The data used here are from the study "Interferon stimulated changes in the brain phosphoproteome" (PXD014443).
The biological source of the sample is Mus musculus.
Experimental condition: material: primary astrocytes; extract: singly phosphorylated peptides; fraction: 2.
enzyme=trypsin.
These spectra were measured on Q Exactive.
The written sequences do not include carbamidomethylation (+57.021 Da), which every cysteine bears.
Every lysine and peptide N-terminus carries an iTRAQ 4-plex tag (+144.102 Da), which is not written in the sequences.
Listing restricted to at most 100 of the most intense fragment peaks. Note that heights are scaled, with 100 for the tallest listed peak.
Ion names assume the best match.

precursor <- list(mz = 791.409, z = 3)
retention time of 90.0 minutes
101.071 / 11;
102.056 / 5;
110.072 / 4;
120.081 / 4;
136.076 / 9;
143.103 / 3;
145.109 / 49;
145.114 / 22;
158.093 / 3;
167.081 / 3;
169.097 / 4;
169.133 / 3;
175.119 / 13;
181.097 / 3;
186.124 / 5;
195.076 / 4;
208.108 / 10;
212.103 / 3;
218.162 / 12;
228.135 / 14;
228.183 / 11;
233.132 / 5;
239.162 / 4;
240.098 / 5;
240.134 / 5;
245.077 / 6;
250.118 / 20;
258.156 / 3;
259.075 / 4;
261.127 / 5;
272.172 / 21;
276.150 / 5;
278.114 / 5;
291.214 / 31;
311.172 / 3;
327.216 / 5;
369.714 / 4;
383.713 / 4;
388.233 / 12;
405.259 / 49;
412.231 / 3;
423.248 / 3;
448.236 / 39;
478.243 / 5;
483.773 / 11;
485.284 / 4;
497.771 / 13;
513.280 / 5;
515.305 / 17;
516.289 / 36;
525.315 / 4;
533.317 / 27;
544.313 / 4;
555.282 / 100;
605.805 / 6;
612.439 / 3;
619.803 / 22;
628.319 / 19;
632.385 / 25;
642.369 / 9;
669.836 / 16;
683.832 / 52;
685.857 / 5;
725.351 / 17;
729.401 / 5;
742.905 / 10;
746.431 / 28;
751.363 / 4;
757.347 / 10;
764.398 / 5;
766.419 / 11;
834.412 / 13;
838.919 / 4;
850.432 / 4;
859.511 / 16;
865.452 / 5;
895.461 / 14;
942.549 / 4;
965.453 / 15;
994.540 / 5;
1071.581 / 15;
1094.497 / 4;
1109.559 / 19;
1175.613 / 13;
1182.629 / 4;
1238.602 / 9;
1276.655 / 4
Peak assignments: 291.214: y1 +K, 405.259: y2 +N, 533.317: y3 +Q, 632.385: y4 +V, 746.431: y5 +N, 859.511: y6 +L, 276.150: b1 +M, 766.419: b4 +SMK, 383.713: b4^2+, 895.461: b5 +E, 448.236: b5^2+, 994.540: b6 +V, 497.771: b6^2+, 1109.559: b7 +D, 555.282: b7^2+, 1238.602: b8 +E, 619.803: b8^2+, 683.832: b9^2+ +Q, 757.347: b10^2+ +M(ox), 388.233: y2-NH3, 515.305: y3-H2O, 516.289: y3-NH3, 729.401: y5-NH3, 942.549: y7-CH4SO, 228.135: int(LN), 233.132: int(M(ox)L-CO), 245.077: int(DE), 261.127: int(M(ox)L), 101.071: Imm-Q, 102.056: Imm-E, 145.109: intact tag
Best hit: MSMKEVDEQM(ox)LNVQNK (0.99)
Modifications: oxidation on M10 | Formula: C90[13C]9H170N25[15N]3O32S3 | Cleavages seen: 13 of 15 | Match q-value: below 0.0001